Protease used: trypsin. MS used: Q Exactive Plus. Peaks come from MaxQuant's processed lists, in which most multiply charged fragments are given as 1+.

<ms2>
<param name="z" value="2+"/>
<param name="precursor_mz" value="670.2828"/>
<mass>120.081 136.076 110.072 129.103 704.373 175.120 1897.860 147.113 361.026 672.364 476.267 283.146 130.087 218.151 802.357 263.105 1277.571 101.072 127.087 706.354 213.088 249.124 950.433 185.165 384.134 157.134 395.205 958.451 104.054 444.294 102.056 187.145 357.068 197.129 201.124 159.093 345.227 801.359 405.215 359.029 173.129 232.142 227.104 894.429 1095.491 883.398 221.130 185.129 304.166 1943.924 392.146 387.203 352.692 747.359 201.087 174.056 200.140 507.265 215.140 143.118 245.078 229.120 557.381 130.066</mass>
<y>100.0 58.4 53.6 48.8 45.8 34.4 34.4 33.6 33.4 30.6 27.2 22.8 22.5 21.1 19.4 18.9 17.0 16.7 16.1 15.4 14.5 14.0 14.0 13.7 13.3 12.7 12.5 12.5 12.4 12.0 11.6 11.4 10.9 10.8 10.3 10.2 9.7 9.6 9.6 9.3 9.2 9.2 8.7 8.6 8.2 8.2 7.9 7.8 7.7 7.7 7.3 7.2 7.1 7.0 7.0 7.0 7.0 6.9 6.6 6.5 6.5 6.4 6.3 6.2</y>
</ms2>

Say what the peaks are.
175.120 y1 +R
232.142 y2 +G
395.205 y3 +Y
801.359 y7
263.105 b2 +FD
392.146 b3 +E
102.056 imm(E)
120.081 imm(F)
136.076 imm(Y)

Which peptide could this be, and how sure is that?
FDEFGSFDYGR (confidence 0.99)

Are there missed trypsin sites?
No.

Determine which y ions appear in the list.
y1, y2, y3 and y7.

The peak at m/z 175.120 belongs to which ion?
The m/z 175.120 peak is y1, meaning the last residue (R), charge 1+.

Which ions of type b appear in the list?
b2 and b3.